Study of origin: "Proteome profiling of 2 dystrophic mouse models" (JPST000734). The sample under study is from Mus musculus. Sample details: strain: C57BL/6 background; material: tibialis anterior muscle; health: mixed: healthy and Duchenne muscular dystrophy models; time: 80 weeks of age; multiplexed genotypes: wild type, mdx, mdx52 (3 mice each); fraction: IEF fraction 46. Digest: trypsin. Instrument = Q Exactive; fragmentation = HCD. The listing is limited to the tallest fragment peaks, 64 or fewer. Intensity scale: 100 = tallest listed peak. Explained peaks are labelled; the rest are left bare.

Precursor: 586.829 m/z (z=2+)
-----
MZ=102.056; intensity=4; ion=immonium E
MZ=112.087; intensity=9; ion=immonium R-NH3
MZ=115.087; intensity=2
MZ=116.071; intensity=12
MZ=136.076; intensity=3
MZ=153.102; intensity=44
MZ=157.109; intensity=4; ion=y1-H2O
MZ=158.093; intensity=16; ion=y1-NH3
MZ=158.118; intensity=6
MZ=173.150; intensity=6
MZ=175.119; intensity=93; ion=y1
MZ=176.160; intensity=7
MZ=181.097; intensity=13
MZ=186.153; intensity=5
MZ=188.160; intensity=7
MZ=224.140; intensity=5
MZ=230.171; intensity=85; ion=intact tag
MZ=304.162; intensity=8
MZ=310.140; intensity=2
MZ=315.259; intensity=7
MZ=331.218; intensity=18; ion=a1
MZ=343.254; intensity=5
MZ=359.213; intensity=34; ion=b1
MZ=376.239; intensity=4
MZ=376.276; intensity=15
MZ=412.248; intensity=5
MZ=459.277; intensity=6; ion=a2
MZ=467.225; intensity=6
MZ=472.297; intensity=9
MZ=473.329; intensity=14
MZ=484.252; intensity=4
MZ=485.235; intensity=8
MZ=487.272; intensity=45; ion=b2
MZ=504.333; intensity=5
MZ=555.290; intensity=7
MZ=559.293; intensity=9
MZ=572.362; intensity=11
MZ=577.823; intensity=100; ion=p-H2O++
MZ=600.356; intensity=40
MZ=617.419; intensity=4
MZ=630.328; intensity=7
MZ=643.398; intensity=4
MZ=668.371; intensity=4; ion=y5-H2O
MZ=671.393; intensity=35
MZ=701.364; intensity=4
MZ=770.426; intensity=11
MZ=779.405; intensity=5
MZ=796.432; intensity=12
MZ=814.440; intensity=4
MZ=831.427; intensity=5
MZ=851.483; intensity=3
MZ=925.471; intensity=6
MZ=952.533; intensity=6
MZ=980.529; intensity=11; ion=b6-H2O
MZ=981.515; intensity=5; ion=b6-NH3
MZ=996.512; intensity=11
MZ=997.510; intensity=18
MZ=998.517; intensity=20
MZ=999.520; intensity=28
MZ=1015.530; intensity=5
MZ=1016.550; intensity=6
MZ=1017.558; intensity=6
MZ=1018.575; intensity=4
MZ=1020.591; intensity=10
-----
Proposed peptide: [+229.1629]-EQK[+100.0160]VSPR [tentative]
Precursor neutral mass: 1171.643 Da